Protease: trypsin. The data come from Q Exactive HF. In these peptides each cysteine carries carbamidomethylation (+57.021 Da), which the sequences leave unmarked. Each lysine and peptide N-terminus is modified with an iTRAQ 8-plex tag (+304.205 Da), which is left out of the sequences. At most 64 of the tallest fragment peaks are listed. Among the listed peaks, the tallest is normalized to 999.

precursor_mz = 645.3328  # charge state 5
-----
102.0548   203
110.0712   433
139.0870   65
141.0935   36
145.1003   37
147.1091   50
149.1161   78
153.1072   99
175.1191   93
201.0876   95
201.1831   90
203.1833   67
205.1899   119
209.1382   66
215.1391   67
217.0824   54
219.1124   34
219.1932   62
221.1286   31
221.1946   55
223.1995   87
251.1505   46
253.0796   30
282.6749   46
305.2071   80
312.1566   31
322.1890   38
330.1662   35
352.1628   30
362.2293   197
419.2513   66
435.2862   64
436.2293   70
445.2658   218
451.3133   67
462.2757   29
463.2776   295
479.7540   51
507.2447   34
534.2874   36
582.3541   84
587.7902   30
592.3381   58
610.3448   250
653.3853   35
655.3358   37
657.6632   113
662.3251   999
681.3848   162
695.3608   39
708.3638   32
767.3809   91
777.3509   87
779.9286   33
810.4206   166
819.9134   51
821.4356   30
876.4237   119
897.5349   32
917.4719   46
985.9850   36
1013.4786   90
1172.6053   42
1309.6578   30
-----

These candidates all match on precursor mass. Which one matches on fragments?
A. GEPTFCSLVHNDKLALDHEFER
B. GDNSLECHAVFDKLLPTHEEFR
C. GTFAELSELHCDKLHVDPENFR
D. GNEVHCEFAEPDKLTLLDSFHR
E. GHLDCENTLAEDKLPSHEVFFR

Candidate C, GTFAELSELHCDKLHVDPENFR. In terms of matched b and y ions, the counts are 2 for A, 3 for B, 19 for C, 3 for D and 3 for E.

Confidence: confident, 99%
Peaks accounted for:
175.1191  y1
322.1890  y2
436.2293  y3
662.3251  y5
777.3509  y6
876.4237  y7
1013.4786  y8
507.2447  y8²⁺
779.9286  y10²⁺
917.4719  y12²⁺
985.9850  y13²⁺
657.6632  y13³⁺
767.3809  y16³⁺
362.2293  b1
463.2776  b2
610.3448  b3
681.3848  b4
810.4206  b5
695.3608  b10²⁺
445.2658  b2-H2O
592.3381  b3-H2O
435.2862  a2
582.3541  a3
201.0876  internal AE
217.0824  internal SE
219.1124  internal FA
251.1505  internal LH
312.1566  internal VDP
330.1662  internal ELS
352.1628  internal HVD
708.3638  internal CDK
102.0548  immonium E
110.0712  immonium H